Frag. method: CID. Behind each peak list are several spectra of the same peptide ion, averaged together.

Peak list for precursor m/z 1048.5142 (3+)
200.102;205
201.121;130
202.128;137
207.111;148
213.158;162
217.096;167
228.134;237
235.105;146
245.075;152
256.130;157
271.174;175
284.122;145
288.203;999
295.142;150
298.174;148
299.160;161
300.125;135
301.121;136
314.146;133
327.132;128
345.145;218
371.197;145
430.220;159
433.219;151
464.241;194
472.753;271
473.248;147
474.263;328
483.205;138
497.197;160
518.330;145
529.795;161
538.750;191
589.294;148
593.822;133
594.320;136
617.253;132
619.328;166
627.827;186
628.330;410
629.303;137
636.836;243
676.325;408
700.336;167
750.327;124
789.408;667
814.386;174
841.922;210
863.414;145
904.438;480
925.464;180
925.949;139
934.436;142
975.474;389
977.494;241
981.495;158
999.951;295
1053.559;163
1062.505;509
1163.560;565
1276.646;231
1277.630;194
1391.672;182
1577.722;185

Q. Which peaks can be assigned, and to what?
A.
ion	m/z
y2+ +LR	288.203
y4+ +AD	474.263
y5++ +D	295.142
y6+ +S	676.325
y7+ +L	789.408
y8+ +D	904.438
y9+ +A	975.474
y10+ +S	1062.505
y11+ +T	1163.560
y12+ +L	1276.646
y13+ +D	1391.672
y15+ +DA	1577.722
b2+ +QA	200.102
b3+ +N	314.146
b5+ +FK	589.294
b9++	472.753
b13++	636.836
b18++	934.436
y2-NH3+	271.174
b6-H2O+	628.330
b6-NH3+	629.303
b7-NH3+	700.336
b8-NH3+	814.386
b9-NH3++	464.241
b13-H2O++	627.827
b18-H2O++	925.464
b18-NH3++	925.949
int(LS)	201.121
int(SF-CO)	207.111
int(SF-H2O)	217.096
int(NL)	228.134
int(SF)	235.105
int(KGAN)	371.197
int(SFFD)	497.197
b9++ isotope	473.248
y12+ isotope	1277.630

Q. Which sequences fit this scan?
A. QANFKGANLLGASFFDADLTSADLSDADLR (0.99)

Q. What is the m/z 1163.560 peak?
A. The ion y11+ accounts for m/z 1163.560: the last 11 residues (TSADLSDADLR), charge 1+.